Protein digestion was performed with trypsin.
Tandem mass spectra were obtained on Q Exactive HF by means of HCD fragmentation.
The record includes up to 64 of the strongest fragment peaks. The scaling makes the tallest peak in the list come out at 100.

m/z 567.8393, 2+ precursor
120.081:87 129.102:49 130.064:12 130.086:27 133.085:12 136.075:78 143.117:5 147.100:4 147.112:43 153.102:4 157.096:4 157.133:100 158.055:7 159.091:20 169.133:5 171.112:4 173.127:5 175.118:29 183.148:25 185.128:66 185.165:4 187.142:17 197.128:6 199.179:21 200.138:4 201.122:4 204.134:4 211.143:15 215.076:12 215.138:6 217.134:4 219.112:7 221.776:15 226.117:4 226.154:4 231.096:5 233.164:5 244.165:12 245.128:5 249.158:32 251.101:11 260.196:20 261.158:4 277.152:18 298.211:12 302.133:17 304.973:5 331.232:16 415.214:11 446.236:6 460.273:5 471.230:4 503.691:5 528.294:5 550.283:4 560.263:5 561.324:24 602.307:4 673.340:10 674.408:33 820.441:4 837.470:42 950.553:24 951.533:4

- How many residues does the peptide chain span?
  Length: 10 residues.

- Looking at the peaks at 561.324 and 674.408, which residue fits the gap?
  Observed 113.084, residue mass 113.084, matched to leucine or isoleucine (L/I).

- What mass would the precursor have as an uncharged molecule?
  Computed: 1133.664 Da. Method: (m/z − 1.00728) × 2.

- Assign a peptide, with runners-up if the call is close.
  ALLYLTEALK (confidence 99%)

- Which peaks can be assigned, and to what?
  a2: 157.133
imm(Y): 136.075
b2: 185.128
y1-H2O: 129.102
y1: 147.112
y7: 837.470
y6: 674.408
internal-LY-CO: 249.158
y1-NH3: 130.086
y8: 950.553
y5: 561.324
y2: 260.196
internal-LY: 277.152
internal-LT-CO: 187.142
internal-TEA: 302.133
y3: 331.232
b3: 298.211
internal-LTEA: 415.214
internal-LT: 215.138
internal-LT-H2O: 197.128
y4: 460.273
internal-TE: 231.096
y7-NH3: 820.441

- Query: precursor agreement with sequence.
  The mass error is -4.9 ppm, as the calculated m/z is 567.8421.

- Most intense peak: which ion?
  The ion at m/z 157.133 is a2, corresponding to the first 2 residues (AL), charge 1+, minus CO.

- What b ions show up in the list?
  b2 and b3.

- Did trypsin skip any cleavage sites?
  No missed sites.